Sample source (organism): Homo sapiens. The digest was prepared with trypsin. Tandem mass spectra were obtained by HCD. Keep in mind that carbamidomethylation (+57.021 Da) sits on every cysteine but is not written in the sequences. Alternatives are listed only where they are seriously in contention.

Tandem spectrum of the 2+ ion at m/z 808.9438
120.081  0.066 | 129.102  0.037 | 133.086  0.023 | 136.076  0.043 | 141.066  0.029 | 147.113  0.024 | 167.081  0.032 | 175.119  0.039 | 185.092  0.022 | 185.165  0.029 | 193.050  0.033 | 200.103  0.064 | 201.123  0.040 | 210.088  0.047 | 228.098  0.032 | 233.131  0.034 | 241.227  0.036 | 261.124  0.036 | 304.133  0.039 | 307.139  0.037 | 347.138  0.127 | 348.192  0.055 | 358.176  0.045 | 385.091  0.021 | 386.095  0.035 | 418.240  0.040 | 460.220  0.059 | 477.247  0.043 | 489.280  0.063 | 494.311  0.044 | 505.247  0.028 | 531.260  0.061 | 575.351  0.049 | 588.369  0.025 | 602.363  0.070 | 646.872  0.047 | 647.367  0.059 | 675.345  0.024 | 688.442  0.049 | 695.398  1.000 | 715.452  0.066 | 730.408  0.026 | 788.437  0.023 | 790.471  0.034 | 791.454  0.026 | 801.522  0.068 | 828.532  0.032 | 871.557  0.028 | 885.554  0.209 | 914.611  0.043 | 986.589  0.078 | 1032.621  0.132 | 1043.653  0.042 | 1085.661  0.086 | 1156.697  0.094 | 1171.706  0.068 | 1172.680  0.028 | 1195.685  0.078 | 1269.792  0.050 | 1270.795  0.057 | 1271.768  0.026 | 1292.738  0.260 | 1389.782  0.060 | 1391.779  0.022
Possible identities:
1. (+43.01)-PSPPYFGLLLASVGR (confidence 0.99)
Modifications: carbamylation on the N-terminus
Molecular formula: C76H117N19O20
Calculated monoisotopic mass: 1615.8722 Da
Organism: Homo sapiens
Residues whose order the peaks leave open: S12-G14
Peaks accounted for:
* 695.398 = y13++
* 1292.738 = y12
* 885.554 = y9
* 1032.621 = y10
* 1195.685 = y11
* 602.363 = y6
* 715.452 = y7
* 120.081 = F immonium
* 200.103 = a2
* 489.280 = y5
* 1389.782 = y13
* 646.872 = y12++
* 210.088 = b2-H2O
* 358.176 = int(PPY)
* 136.076 = Y immonium
* 418.240 = y4
* 175.119 = y1
* 307.139 = b3-H2O
* 261.124 = int(PY)
* 233.131 = int(PY-CO)
* 167.081 = int(SP-H2O)
* 228.098 = b2
* 828.532 = y8
* 141.066 = b1
* 505.247 = int(PPYF)
* 730.408 = y14-NH3++
* 185.092 = int(SP)